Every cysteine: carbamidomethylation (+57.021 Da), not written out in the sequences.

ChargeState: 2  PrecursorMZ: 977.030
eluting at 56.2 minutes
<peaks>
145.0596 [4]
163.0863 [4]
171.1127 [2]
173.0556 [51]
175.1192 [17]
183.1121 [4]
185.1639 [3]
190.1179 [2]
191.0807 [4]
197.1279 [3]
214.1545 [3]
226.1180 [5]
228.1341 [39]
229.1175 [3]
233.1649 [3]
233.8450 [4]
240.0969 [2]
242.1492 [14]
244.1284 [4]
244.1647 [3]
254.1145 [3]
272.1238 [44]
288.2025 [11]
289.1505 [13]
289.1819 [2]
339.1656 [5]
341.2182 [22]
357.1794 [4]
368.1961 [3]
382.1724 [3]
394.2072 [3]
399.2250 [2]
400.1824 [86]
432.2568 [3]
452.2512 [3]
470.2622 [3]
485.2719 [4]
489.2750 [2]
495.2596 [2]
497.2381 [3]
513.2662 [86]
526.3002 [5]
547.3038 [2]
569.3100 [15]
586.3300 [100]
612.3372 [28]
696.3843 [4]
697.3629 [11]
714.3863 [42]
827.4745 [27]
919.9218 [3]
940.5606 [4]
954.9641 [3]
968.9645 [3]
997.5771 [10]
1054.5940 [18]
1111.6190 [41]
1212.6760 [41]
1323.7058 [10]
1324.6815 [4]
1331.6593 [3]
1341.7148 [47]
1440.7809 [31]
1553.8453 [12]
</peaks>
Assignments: {"y1": 175.1192, "y2": 288.2025, "y4": 432.2568, "y5": 489.2750, "y6": 586.3300, "y7": 714.3863, "y8": 827.4745, "y9": 940.5606, "y10": 997.5771, "y11": 1054.5940, "y12": 1111.6190, "y13": 1212.6760, "y14": 1341.7148, "y15": 1440.7809, "y16": 1553.8453, "b1": 173.0556, "b2": 272.1238, "b3": 400.1824, "b4": 513.2662, "b5": 612.3372, "y6-NH3": 569.3100, "y7-H2O": 696.3843, "y7-NH3": 697.3629, "y12-H2O++": 547.3038, "y14-H2O": 1323.7058, "y14-NH3": 1324.6815, "b2-H2O": 254.1145, "b3-H2O": 382.1724, "b4-H2O": 495.2596, "a1": 145.0596, "a2": 244.1284, "a4": 485.2719, "internal-GL": 171.1127, "internal-QL-CO": 214.1545, "internal-QP": 226.1180, "internal-VQ": 228.1341, "internal-VE": 229.1175, "internal-QL": 242.1492, "internal-VQL": 341.2182, "internal-QLVE": 470.2622}
First choice: (+43.01)-EVQLVETGGGLIQPGGSLR
Conf.: good
PTMs: carbamylation on the N-terminus | Chemical formula: C83H141N25O29 | Explained intensity: 91% | Order not fixed by the main ion series: G16-S17

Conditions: The sample was sourced from Homo sapiens. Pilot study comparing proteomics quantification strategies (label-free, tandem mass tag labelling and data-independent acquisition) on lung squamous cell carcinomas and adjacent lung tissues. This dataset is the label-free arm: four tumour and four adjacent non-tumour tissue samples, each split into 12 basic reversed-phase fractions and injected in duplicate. Sample conditions: material: lung tissue; clinical group: lung squamous cell carcinoma tumor; method: label-free LC-MS/MS, Q Exactive, basic reversed-phase fractionation; fraction: bRPLC fraction 07. MS2 fragmentation method: HCD.